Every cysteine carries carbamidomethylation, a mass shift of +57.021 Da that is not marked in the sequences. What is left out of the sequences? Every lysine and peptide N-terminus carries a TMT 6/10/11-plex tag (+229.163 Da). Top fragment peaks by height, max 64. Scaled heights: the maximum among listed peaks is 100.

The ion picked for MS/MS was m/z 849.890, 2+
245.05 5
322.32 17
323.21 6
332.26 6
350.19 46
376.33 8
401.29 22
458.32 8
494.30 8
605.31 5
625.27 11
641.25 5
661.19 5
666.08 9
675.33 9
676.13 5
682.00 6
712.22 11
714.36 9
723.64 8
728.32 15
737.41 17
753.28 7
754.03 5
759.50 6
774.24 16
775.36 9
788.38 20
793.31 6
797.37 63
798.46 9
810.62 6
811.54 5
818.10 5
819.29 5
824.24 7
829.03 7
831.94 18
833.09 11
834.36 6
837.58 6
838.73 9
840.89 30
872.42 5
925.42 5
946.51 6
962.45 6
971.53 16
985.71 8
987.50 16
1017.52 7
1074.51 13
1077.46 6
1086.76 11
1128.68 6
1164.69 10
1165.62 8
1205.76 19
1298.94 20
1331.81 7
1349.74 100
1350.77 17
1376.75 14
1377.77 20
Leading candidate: M(+15.99)FGTASFSMGSPFS
Estimated confidence: 0.80
Alternative assignments: MFGTASFSM(+15.99)GSPFS (confidence 0.15)
Explained peaks for the leading candidate: 350.19 is y3; 494.30 is y5; 625.27 is y6; 712.22 is y7; 946.51 is y9; 1017.52 is y10; 753.28 is b5; 987.50 is b7; 1074.51 is b8; 1205.76 is b9; 1349.74 is b11; 332.26 is y3-18; 1331.81 is b11-18; 840.89 is parent-18(2+); 1350.77 is b11 13C

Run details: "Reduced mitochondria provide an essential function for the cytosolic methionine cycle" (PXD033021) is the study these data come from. Source organism: Paratrimastix pyriformis. The digesting enzyme was trypsin. How were the spectra acquired? On Orbitrap Fusion, using CID. MS2 resolution: low (0.5 m/z tolerance).